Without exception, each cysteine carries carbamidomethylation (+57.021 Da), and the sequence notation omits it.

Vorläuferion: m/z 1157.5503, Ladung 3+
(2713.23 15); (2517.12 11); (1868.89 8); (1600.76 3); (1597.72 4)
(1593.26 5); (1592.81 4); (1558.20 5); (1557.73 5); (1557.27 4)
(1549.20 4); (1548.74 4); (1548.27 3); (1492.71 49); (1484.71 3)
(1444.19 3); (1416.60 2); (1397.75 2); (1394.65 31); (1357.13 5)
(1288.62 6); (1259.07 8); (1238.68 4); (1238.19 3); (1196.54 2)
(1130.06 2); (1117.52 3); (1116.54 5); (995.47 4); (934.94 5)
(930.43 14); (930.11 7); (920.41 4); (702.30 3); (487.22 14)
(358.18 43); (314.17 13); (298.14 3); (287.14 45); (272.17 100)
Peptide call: no peptide assigned

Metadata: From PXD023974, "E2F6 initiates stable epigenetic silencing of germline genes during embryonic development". Organism(s): Mus musculus. Conditions of this sample: strain: E14TG2a embryonic stem cells; material: nuclear extract; genotype: 3xHA-E2F6 expressing; treatment: anti-HA immunoprecipitation. Which instrument? Q Exactive Plus.